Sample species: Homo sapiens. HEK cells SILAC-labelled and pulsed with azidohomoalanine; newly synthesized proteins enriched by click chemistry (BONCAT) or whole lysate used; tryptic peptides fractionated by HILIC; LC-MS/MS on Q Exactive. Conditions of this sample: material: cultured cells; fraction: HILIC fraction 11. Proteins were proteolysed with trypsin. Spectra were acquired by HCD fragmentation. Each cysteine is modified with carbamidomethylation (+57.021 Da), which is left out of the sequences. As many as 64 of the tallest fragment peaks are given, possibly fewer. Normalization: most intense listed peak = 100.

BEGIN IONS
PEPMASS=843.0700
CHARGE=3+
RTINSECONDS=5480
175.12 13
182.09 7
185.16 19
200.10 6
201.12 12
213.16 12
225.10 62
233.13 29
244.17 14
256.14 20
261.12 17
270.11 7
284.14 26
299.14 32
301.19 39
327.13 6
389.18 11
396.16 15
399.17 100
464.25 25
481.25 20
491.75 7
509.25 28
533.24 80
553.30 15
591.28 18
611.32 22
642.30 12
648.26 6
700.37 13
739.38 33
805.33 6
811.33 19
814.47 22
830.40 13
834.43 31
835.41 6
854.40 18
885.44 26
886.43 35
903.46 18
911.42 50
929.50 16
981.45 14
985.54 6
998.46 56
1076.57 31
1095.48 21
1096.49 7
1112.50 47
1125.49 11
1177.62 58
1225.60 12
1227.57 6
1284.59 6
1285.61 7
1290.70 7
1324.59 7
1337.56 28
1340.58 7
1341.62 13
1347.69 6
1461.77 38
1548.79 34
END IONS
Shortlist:
- QALKEFGEPWDLNSGDGAFYGPK isolated at M+1, good
Molecular formula: C116H164N28O36 | Theoretical neutral mass: 2525.1863 Da | Matched intensity: 40% | Cleavages seen: 11 of 22 | Measured neutral mass: 2526.188 Da (M+1 peak) | Order not shown by the fragments: Q1-A2, L3-E8, P9-L12, G17-A18, P22-K23
Interpreted peaks: 244.17 y2, 301.19 y3, 464.25 y4, 611.32 y5, 739.38 y7, 854.40 y8, 911.42 y9, 998.46 y10, 1112.50 y11, 200.10 b2, 903.46 b8, 1095.48 y11-NH3, 182.09 b2-H2O, 553.30 b5-NH3, 885.44 b8-H2O, 886.43 b8-NH3, 491.75 b9-H2O++, 1284.59 b11-NH3, 642.30 b11-H2O++, 399.17 internal-PWD